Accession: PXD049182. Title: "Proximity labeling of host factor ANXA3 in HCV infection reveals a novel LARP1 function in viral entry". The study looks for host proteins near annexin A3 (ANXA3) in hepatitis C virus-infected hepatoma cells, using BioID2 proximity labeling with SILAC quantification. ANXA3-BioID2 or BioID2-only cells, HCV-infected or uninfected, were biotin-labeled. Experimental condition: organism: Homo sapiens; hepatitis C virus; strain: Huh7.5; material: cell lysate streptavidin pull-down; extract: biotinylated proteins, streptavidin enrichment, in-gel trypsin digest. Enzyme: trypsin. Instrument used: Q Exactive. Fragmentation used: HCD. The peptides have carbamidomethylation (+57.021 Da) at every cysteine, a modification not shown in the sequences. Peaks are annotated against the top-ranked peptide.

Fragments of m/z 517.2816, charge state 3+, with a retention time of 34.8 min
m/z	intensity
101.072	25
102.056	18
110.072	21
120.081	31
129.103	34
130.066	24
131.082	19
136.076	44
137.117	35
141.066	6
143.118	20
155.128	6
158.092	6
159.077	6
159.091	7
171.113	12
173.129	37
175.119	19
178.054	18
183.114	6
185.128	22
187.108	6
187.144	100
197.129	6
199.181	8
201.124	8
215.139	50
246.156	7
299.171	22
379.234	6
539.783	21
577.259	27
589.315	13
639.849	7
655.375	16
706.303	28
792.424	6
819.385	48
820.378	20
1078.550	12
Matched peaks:
Imm-Q	101.072
y2	299.171
y1	185.128
y9^2	539.783
a2	131.082
Imm-E	102.056
y10^2	589.315
y9	1078.550
y11^2	639.849
b2	159.077
y6	792.424
b2-18	141.066
Ranked matches: {"GTITVSAQELK[+8.0142]DNR[+10.0083]": "near certain, 99%"}
Theoretical neutral mass: 1548.8227 Da
Matched intensity: 21%
Bonds covered: 7 of 13
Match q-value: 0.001
Source protein: Copine-1 (CPNE1, Q99829)
Measured neutral mass: 1548.823 Da
Residues whose order the peaks leave open: G1-T2, S6-Q8, E9-D12